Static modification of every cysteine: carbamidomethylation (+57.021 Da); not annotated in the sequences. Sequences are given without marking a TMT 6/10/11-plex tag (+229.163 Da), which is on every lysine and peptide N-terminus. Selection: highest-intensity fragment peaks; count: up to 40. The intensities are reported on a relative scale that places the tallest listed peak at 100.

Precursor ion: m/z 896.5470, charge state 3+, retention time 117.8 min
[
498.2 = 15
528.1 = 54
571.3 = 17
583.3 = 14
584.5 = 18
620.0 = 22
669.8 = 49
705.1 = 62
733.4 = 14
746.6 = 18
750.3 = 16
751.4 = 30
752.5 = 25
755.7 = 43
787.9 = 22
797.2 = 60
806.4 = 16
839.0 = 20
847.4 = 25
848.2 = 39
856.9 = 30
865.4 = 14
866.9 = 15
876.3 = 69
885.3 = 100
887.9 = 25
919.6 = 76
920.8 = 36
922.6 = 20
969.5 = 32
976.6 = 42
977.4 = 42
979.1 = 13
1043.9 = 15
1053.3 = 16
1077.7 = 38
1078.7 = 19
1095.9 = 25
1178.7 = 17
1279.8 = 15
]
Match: LAKPADLAVATTTGPAPAPVLVR (almost certain, 99%)
PTMs: only the fixed ones
Molecular formula: C117[13C]8H213N29[15N]2O33
Calculated monoisotopic mass: 2686.6151 Da
Precursor error: +1.5 ppm
Intensity explained: 67%
Taxon: Paratrimastix pyriformis
Observed mass: 2686.619 Da
Order taken from the database: L1-D6, P15-A16, P17-A18, P19-R23
Marked peaks:
ion	m/z
b14^2	885.3
y9	919.6
b10^2	705.1
b12-H2O^2	797.2
b6^2	528.1
b9^2	669.8
b11^2	755.7
y10	976.6
y11	1077.7
y9 M+1	920.8
b16^2	969.5
b13^2	856.9
y7	751.4
b8^2	620.0
b5-NH3	922.6
y11 M+1	1078.7
b7^2	584.5
b11-H2O^2	746.6
y12	1178.7
b12^2	806.4
b18^2	1053.3
y13	1279.8
y5	583.3

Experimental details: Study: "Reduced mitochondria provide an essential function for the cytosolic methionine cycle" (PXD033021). Biological source: Paratrimastix pyriformis. The proteins had been digested by trypsin. Fragmentation by CID; spectra measured on Orbitrap Fusion. Fragment tolerance: 0.5 m/z.